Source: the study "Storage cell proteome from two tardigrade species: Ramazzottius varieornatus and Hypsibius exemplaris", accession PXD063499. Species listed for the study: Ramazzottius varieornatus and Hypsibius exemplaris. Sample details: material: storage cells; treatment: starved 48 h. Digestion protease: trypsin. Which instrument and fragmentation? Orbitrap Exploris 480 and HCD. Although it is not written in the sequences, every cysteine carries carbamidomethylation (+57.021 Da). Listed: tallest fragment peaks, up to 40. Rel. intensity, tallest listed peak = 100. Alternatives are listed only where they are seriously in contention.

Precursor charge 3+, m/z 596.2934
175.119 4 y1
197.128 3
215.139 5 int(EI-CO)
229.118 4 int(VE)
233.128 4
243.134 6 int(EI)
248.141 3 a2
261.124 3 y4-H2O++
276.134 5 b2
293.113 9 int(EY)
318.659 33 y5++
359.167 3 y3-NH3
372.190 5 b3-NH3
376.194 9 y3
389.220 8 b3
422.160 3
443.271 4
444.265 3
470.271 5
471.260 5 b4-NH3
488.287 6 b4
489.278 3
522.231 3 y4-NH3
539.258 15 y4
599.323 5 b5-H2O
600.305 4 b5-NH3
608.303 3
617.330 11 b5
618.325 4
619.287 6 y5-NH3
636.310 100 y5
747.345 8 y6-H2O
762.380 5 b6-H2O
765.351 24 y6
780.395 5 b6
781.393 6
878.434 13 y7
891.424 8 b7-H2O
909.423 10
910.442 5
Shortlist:
1. QFLVEYEIEPYNSR (0.99)
Chemical formula: C82H119N19O26
Mass error: +0.6 ppm
Bonds covered: 11 of 13
From protein: Dipeptidyl peptidase 3 (RvY_08855-1, A0A1D1V7A5)
Protein positions: 258-271
Precursor neutral mass: 1785.858 Da
Order taken from the database: Q1-F2, N12-S13